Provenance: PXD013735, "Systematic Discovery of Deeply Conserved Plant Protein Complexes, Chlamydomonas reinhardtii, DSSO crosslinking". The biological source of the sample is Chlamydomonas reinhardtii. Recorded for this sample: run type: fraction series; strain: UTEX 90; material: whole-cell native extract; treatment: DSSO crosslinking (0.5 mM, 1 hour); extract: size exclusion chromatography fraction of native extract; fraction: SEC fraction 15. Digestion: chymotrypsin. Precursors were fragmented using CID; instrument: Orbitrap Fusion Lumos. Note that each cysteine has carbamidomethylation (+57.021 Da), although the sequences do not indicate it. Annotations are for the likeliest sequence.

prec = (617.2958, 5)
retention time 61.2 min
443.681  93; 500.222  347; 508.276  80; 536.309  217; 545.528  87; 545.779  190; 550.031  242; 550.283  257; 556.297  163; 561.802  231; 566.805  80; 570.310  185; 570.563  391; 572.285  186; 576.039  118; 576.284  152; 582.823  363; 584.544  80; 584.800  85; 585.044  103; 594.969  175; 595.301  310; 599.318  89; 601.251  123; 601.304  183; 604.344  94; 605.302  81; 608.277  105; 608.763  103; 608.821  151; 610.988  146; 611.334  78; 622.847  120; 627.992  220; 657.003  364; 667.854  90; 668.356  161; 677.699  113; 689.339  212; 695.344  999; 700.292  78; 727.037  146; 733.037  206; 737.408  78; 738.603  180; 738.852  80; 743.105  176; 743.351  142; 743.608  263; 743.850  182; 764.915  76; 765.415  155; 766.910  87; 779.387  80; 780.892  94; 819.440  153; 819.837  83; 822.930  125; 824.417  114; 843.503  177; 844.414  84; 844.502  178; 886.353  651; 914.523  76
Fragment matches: 604.344 = y9++, 594.969 = y14+++, 627.992 = y15+++ +V, 657.003 = y16+++ +S, 695.344 = y17+++ +D, 733.037 = y18+++ +I, 700.292 = b6+, 886.353 = b8+ +GE, 443.681 = b8++, 500.222 = b9++ +I, 601.251 = b11++ +DS, 595.301 = y14+++ iso1
Matches:
#1 [Acetyl]-ADGREEGEIDSVEPDFSKKHPLENRW (90%)
Elemental formula: C133H200N38O47
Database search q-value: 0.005
From protein: eIF-4F 25 kDa subunit (CHLRE_03g199900v5, A8IXR5)
Protein positions: 2-27
Order not fixed by the main ion series: A1-E6, G7-E8, E13-S17, K18-W26